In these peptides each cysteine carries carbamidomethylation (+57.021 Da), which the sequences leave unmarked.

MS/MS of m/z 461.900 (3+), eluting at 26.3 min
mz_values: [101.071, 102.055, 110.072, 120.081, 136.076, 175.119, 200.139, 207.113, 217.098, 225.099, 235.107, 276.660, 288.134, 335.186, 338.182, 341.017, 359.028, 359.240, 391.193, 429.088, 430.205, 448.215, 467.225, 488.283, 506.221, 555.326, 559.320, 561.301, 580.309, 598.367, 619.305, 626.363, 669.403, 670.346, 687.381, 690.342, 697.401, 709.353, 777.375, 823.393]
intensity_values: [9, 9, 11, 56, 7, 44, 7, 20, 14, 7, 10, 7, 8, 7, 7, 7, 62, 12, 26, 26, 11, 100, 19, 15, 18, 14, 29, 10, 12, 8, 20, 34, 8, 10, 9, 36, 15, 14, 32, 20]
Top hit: LSHELENIGTDR
Confidence: 0.99
Modified residues: none
Molecular formula: C57H94N18O22
Bonds covered: 8 of 11
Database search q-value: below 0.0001
Source protein: Trigger factor (tig, Q0RPH4)
Protein positions: 314-325
Taxon: Frankia alni
Stretches of unproven order: L1-H3, T10-D11
Assigned peaks:
175.119	y1
391.193	y3
448.215	y4
561.301	y5
338.182	b3
467.225	b4
580.309	b5
709.353	b6
823.393	b7
430.205	y4-18
102.055	Imm-E
110.072	Imm-H
Likely also present: VRVEAAAQAEALR, charge 3, m/z 461.93; its peaks: y3 359.240, y4 488.283, b5 555.326, y5 559.320, b6 626.363, y6 687.381, b7 697.401

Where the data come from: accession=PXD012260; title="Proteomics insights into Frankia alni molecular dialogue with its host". The analysed material came from Frankia alni ACN14a. Sample conditions: strain: ACN14a. The protease used was trypsin. The mass spectrometer was Q Exactive.